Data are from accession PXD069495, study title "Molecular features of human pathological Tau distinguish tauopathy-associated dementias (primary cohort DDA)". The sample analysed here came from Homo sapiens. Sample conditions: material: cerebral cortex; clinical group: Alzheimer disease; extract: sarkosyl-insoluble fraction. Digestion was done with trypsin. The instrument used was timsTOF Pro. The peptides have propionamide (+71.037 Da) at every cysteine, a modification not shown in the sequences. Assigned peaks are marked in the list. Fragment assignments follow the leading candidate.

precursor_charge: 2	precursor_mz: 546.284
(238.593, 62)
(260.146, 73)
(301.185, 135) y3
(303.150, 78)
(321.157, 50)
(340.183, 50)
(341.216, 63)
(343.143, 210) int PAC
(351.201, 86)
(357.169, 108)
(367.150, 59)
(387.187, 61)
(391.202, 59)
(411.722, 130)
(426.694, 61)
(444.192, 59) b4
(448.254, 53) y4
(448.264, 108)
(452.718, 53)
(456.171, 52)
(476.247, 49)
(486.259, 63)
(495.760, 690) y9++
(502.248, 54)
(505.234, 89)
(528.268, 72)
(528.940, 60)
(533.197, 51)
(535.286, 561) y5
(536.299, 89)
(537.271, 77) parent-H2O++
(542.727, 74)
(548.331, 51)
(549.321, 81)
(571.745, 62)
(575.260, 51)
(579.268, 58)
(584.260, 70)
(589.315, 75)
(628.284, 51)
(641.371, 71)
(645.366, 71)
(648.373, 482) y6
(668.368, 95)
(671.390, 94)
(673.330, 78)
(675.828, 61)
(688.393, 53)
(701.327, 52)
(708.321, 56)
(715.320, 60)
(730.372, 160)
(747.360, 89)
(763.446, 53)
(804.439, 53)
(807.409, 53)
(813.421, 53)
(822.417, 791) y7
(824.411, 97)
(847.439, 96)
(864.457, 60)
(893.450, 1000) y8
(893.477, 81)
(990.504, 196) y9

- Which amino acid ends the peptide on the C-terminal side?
  Residue: lysine (K).

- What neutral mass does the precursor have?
  Using (m/z − 1.00728) × 2, the mass is 1090.553 Da.

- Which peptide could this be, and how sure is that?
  {"TPACISFGPK": "firm, 99%"}

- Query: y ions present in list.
  y3, y4, y5, y6, y7, y8 and y9.

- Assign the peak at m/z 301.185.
  m/z 301.185 corresponds to y3, i.e. the last 3 residues (GPK), charge 1+.

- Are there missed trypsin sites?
  Missed cleavages: none.